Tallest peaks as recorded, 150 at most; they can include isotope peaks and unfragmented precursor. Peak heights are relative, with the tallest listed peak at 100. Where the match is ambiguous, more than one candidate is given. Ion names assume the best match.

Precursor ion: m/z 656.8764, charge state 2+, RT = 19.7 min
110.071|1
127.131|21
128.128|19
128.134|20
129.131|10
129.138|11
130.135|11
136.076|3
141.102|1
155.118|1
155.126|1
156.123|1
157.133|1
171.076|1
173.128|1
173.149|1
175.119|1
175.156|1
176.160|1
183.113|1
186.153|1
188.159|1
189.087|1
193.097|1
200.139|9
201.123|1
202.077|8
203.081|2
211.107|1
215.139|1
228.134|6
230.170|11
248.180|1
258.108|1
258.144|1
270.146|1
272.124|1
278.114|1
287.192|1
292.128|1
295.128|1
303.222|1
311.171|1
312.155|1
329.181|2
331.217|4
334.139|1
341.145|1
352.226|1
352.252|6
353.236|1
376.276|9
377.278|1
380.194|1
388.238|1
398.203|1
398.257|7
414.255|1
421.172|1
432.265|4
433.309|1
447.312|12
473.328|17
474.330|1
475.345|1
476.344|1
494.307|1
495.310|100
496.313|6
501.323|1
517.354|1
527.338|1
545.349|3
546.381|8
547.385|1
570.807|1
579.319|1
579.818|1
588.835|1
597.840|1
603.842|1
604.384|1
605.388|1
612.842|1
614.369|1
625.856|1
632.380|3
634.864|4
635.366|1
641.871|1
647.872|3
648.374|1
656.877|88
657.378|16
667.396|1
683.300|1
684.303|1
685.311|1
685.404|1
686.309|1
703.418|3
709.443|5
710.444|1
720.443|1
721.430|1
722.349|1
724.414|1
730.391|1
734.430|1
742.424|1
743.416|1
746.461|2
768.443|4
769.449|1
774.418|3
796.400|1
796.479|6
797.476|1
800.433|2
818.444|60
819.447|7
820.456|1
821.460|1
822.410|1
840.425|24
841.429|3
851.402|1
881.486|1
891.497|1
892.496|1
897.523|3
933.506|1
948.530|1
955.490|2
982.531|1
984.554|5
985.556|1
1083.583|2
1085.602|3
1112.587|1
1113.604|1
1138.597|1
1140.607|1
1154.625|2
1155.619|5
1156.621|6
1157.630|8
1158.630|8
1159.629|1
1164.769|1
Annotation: reporter ion (127.131), reporter ion (128.128), reporter ion (128.134), reporter ion (129.131), reporter ion (129.138), reporter ion (130.135), whole tag (230.170), a(1) (303.222), b(1) (331.217), y(1) (376.276), y(1) 13C (377.278), b(2)-H2O (414.255), b(2) (432.265), y(2) (473.328), y(2) 13C (474.330), a(3) (517.354), b(3)-H2O (527.338), b(3) (545.349), a(4) (604.384), a(4) 13C (605.388), b(4)-H2O (614.369), b(4) (632.380), parent-H2O++ (647.872), parent-H2O++ 13C (648.374), parent++ (656.877), parent++ 13C (657.378), b(5)-H2O (685.404), b(5) (703.418), b(6)-H2O (822.410), b(6) (840.425), b(6) 13C (841.429), y(6) (881.486), y(7) (982.531)
Best candidate: (tmt)-TTLSADPK(tmt), carrying a sodium ion in place of a proton (+21.982 Da) at an undetermined site
Posterior probability: 90%
Observed mass: 1311.738 Da

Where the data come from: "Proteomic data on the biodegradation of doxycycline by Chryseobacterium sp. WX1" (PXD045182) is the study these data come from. organism=Chryseobacterium sp. P567. The sample: strain: WX1; material: cells; time: 24 h; medium: doxycycline degradation medium. Proteolysis: trypsin. The fragmentation method was HCD, and the measurements were made on Orbitrap Exploris 480.